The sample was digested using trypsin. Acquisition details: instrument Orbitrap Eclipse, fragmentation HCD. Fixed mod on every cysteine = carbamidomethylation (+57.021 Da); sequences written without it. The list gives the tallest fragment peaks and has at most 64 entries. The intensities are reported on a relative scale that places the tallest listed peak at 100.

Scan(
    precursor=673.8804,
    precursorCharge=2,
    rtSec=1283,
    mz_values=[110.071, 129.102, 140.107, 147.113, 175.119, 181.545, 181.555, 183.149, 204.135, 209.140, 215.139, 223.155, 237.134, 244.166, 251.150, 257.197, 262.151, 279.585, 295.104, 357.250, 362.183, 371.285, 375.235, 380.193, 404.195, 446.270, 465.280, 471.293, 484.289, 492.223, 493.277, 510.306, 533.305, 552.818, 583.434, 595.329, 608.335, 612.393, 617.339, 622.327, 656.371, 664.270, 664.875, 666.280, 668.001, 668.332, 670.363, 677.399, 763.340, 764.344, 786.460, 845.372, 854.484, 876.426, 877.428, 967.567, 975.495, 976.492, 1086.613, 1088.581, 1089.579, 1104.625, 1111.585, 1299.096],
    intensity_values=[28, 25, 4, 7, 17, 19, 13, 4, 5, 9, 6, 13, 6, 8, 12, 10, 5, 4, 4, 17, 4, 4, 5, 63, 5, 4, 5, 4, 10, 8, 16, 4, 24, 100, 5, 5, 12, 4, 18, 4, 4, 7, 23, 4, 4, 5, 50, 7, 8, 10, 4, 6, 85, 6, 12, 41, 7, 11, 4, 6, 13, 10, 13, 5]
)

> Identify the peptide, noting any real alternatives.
{"IEHIK(+56.03)HSK(+56.03)SR": "90%"}

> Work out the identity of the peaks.
* 552.818 = y8^2+
* 854.484 = y6
* 380.193 = b3
* 670.363 = y5
* 967.567 = y7
* 110.071 = H immonium
* 533.305 = y4
* 664.875 = p-H2O^2+
* 617.339 = y9^2+
* 175.119 = y1
* 493.277 = b4
* 223.155 = int. HI-CO
* 251.150 = int. HI
* 608.335 = y9-H2O^2+
* 1104.625 = y8
* 484.289 = y7^2+
* 677.399 = b5
* 215.139 = a2
* 465.280 = a4
* 262.151 = y2
* 1086.613 = y8-H2O
* 446.270 = y3
* 362.183 = b3-H2O